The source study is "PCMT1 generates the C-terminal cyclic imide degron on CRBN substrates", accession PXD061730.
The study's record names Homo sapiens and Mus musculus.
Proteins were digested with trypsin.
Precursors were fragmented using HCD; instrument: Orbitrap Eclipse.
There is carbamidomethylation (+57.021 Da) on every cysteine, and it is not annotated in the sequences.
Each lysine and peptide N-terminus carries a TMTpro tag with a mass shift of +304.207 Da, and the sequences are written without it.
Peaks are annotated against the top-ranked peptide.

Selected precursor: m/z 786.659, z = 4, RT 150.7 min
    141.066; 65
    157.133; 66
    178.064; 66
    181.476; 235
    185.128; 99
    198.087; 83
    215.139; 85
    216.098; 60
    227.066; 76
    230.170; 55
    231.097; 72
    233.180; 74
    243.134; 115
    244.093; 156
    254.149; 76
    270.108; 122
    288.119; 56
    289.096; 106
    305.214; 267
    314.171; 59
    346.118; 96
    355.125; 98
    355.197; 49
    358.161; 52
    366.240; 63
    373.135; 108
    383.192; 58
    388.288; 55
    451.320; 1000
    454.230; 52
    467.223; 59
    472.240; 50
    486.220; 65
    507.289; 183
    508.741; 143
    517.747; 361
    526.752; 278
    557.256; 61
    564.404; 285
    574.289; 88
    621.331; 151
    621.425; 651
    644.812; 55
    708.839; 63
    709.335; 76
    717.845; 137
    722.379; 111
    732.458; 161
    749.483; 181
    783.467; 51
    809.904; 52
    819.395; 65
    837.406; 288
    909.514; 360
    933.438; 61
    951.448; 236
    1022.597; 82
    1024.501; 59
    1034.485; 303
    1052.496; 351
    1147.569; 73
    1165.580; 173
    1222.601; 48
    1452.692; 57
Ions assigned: y1 +K (451.32), y2 +L (564.40), y3 +G (621.43), y4 +Q (749.48), y5 +C (909.51), y6 +I (1022.60), b1 +W[Oxidation] (507.29), b2 +N (621.33), b3 +T (722.38), b4 +D (837.41), b5 +N (951.45), b6 +T (1052.50), b7 +L (1165.58), b8 +G (1222.60), b10 +TE (1452.69), y4-NH3 (732.46), b4-H2O (819.40), b5-H2O (933.44), b6-H2O (1034.49), b7-H2O (1147.57), a6 (1024.50), IA-CO internal (157.13), IA internal (185.13), NT-H2O internal (198.09), TL internal (215.14), NT internal (216.10), TE internal (231.10), EI internal (243.13), DQ internal (244.09), GTE-H2O internal (270.11), GTE internal (288.12), CQ internal (289.10), EIA internal (314.17), CQG internal (346.12), EDQ-H2O internal (355.13), IED internal (358.16), EDQ internal (373.14), IEDQ internal (486.22), whole tag (305.21)
ID: W[Oxidation]NTDNTLGTEIAIEDQICQGLK
Probability correct: 90%
Calculated monoisotopic mass: 3142.6102 Da; Explained intensity: 73%; Bonds covered: 15 of 21; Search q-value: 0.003; Precursor neutral mass: 3142.607 Da; Residues the ladder does not order: T9-E10, I11-Q16